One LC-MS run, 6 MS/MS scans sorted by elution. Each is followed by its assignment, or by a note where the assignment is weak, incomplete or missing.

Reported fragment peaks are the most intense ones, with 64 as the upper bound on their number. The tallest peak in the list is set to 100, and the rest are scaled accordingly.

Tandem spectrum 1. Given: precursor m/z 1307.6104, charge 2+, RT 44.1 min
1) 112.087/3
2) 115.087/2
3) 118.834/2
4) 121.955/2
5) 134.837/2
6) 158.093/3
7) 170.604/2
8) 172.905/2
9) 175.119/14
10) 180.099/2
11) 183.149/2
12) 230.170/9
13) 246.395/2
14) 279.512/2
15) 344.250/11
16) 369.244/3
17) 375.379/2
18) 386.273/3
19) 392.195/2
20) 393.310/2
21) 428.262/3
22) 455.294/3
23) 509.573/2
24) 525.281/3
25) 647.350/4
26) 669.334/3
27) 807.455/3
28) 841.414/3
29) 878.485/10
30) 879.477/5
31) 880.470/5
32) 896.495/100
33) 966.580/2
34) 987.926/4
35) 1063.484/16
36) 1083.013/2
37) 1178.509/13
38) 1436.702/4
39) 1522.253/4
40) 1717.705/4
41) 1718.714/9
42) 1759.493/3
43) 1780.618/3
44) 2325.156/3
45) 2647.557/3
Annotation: y1 +R = 175.119; y4 +GPV = 428.262; y9 = 896.495; b1 +[TMT6plex]-R = 386.273; b6 = 1063.484; b7 +D = 1178.509; b12 = 1717.705; y1-NH3 = 158.093; y5-NH3 = 525.281; y7-NH3 = 669.334; y9-H2O = 878.485; y9-NH3 = 879.477; a3 = 647.350; Imm-R-NH3 = 112.087; cleaved tag = 230.170; b12 isotope = 1718.714
Shortlist: {"[TMT6plex]-RC[Carbamidomethyl]ELC[Carbamidomethyl]DDGYFGDPLGSNGPVR as its M+1 isotope": "probable"}
Calculated monoisotopic mass: 2612.1951 Da | Explained intensity: 70% | Backbone bonds with an ion: 6 of 20 | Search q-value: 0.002

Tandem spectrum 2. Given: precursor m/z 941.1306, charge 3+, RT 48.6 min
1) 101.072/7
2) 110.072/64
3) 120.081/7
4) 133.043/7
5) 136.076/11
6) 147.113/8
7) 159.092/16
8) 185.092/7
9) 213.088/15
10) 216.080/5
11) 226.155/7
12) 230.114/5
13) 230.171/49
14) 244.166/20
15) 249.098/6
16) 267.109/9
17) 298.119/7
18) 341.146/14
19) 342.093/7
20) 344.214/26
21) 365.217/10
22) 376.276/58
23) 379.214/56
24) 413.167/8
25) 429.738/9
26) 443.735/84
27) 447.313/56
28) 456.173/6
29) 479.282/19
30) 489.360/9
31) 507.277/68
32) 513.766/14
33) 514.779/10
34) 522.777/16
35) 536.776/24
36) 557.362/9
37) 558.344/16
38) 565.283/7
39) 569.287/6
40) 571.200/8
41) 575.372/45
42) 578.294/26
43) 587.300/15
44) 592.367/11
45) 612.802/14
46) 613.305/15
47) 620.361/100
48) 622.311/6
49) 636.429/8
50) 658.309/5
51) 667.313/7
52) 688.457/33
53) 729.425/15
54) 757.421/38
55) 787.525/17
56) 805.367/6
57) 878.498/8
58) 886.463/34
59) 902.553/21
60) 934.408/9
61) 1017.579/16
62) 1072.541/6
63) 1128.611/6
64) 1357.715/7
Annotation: y1 +K[TMT6plex] = 376.276; y2 +A = 447.313; y3 +Q = 575.372; y4 +I = 688.457; y5 +V = 787.525; y6 +D = 902.553; y7 +N[Deamidated] = 1017.579; y10 +PDQ = 1357.715; b1 +[TMT6plex]-N = 344.214; b2 +Y = 507.277; b3 +L = 620.361; b4 +H = 757.421; b4^2 = 379.214; b5 +E = 886.463; b5^2 = 443.735; b6 +W = 1072.541; b6^2 = 536.776; b7^2 +T = 587.300; b8^2 +C[Carbamidomethyl] = 667.313; y3-H2O = 557.362; y3-NH3 = 558.344; y8-NH3 = 1128.611; b7-H2O^2 = 578.294; b8-H2O^2 = 658.309; a2 = 479.282; a3 = 592.367; a4 = 729.425; internal PD-CO = 185.092; internal PD = 213.088; internal HE-H2O = 249.098; internal HE = 267.109; internal PDQ = 341.146; internal PDQN[Deamidated] = 456.173; internal PDQN[Deamidated]D = 571.200; Imm-Q = 101.072; Imm-H = 110.072; Imm-C(cam) = 133.043; Imm-Y = 136.076; Imm-W = 159.092; cleaved tag = 230.171
Shortlist: {"[TMT6plex]-NYLHEWTC[Carbamidomethyl]MPDQN[Deamidated]DVIQAK[TMT6plex]": "confident"}
Calculated monoisotopic mass: 2820.3617 Da | Mass error: +2.9 ppm | Explained intensity: 83% | Backbone bonds with an ion: 16 of 18 | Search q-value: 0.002

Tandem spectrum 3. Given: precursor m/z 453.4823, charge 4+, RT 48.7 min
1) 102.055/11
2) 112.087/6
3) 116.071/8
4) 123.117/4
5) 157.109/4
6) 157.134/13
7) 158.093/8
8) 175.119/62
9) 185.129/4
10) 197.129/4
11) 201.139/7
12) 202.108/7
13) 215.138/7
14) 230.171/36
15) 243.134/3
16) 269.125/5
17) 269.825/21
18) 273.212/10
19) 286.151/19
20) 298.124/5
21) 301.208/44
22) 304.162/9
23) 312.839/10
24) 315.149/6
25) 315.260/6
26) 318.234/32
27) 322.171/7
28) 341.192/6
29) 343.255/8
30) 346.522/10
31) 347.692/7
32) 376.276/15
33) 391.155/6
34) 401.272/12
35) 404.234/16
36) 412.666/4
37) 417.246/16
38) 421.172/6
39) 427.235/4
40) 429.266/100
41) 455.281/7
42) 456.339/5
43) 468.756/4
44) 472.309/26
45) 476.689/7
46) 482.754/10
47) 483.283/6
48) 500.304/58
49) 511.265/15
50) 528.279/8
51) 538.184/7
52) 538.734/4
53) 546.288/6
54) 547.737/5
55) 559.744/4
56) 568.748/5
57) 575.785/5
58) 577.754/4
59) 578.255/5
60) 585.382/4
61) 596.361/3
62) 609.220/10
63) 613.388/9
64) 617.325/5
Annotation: y1 +R = 175.119; y2 +E = 304.162; y3 +L = 417.246; y4 +E = 546.288; y5 +A = 617.325; b1 +[TMT6plex]-A = 301.208; b2 +Q = 429.266; b3 +A = 500.304; b4 +L = 613.388; y1-H2O = 157.109; y1-NH3 = 158.093; y2-H2O = 286.151; y4-H2O = 528.279; b4-NH3 = 596.361; a1 = 273.212; a2 = 401.272; a3 = 472.309; internal AL-CO = 157.134; internal AL = 185.129; internal IE-CO = 215.138; internal IE = 243.134; Imm-E = 102.055; Imm-R-NH3 = 112.087; cleaved tag = 230.171
Shortlist: {"[TMT6plex]-AQALAIETEAELER plus a calcium ion in place of two protons (+37.947 Da), site not determined": "probable"}

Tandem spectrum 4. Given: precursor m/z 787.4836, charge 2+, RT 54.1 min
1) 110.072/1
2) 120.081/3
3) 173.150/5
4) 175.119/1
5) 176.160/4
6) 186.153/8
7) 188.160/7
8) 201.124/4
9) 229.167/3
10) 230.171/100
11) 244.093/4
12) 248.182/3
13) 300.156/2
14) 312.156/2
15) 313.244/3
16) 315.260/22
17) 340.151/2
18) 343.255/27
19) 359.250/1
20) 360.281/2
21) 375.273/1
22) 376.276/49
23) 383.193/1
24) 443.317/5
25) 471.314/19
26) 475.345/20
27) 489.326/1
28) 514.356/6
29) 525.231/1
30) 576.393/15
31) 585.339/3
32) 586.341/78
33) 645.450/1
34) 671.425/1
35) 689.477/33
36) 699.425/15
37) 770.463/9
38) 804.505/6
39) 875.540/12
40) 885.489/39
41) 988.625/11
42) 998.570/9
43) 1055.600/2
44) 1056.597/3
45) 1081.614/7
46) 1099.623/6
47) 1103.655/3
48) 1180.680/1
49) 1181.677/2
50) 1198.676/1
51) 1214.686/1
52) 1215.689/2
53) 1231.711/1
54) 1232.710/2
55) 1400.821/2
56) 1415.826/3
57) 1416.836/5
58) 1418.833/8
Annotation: y1 +K[TMT6plex] = 376.276; y2 +V = 475.345; y3 +T = 576.393; y4 +L = 689.477; y5 +D = 804.505; y6 +A = 875.540; y7 +I = 988.625; y8 +D = 1103.655; y9 +Q = 1231.711; b1 +[TMT6plex]-L = 343.255; b2 +Q = 471.314; b3 +D = 586.341; b4 +I = 699.425; b5 +A = 770.463; b6 +D = 885.489; b7 +L = 998.570; b8 +T = 1099.623; y1-NH3 = 359.250; y9-NH3 = 1214.686; b8-H2O = 1081.614; b9-H2O = 1180.680; a1 = 315.260; a2 = 443.317; a4 = 671.425; internal TV = 201.124; internal QD = 244.093; internal DIA = 300.156; cleaved tag = 230.171
Shortlist: {"[TMT6plex]-LQDIADLTVK[TMT6plex]": "confident"}
Calculated monoisotopic mass: 1572.9493 Da | Mass error: +2.2 ppm | Explained intensity: 85% | Backbone bonds with an ion: 9 of 9 | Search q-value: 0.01

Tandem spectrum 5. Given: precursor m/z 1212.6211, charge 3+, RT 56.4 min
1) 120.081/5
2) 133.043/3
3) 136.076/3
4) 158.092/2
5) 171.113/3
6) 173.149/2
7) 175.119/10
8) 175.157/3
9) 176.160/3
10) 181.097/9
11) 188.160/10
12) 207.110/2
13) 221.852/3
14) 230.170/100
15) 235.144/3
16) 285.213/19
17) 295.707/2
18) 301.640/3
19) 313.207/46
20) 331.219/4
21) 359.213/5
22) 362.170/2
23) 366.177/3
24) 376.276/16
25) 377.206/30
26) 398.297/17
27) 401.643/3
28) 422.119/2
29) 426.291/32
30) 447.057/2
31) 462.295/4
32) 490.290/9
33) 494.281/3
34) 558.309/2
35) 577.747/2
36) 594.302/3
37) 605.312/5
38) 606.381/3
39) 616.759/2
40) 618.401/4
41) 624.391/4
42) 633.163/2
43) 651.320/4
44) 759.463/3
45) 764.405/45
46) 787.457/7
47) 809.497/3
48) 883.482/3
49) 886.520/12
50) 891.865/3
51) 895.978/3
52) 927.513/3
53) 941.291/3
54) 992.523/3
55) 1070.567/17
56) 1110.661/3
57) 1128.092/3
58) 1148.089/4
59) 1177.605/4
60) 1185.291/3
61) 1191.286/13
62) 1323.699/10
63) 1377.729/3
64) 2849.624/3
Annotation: y1 +R = 175.119; y5 = 594.302; y6 +G = 651.320; y7 +L = 764.405; y9 +LD = 992.523; y12 +FLA = 1323.699; y18^2 = 1070.567; y19^2 +D = 1128.092; b1 +[TMT6plex]-M[Oxidation] = 377.206; b2 +L = 490.290; y1-NH3 = 158.092; b2-CH4SO = 426.291; b4-CH4SO = 624.391; b5-CH4SO = 787.457; b6-CH4SO = 886.520; a2 = 462.295; internal PTY = 362.170; Imm-F = 120.081; Imm-C(cam) = 133.043; Imm-Y = 136.076; cleaved tag = 230.170
Shortlist: {"[TMT6plex]-M[Oxidation]LPTYVC[Carbamidomethyl]ATPDGTEK[TMT6plex]GDFLALDLGGTNFR as its M+2 isotope": "probable"}
Calculated monoisotopic mass: 3632.8261 Da | Explained intensity: 57% | Backbone bonds with an ion: 10 of 28

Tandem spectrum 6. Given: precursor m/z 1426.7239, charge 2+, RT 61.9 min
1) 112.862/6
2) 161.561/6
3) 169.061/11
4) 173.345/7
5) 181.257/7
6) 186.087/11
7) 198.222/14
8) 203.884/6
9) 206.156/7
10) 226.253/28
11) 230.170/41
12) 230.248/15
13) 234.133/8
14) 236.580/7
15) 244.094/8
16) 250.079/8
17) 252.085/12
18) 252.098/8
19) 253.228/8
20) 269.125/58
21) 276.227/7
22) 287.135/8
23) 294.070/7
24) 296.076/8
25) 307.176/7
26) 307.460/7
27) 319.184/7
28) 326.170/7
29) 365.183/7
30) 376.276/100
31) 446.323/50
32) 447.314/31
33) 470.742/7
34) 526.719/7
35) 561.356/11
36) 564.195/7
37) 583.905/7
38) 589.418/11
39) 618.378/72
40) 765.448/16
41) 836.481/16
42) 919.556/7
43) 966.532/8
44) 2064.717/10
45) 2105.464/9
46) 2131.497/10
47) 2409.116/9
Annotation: y1 +K[TMT6plex] = 376.276; y2 +A = 447.314; y3 +N = 561.356; y4 +G = 618.378; y5 +F = 765.448; y6 +A = 836.481; cleaved tag = 230.170
Shortlist: {"[TMT6plex]-TGGTLEDQIIEAN[Deamidated]PAM[Oxidation]EAFGNAK[TMT6plex]": "possible", "[TMT6plex]-TGGTLEDQ[Deamidated]IIEANPAM[Oxidation]EAFGNAK[TMT6plex]": "unlikely", "[TMT6plex]-TGGTLEDQIIEANPAM[Oxidation]EAFGNAK[TMT6plex] as its M+1 isotope": "unlikely"}
Either deamidation, or the instrument picked a heavier isotope.

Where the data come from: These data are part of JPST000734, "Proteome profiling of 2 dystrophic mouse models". The sample was taken from Mus musculus. Sample conditions: strain: C57BL/6 background; material: tibialis anterior muscle; health: mixed: healthy and Duchenne muscular dystrophy models; time: 80 weeks of age; multiplexed genotypes: wild type, mdx, mdx52 (3 mice each); fraction: IEF fraction 28. Proteolysis was carried out with trypsin. Data were collected with HCD fragmentation on Q Exactive.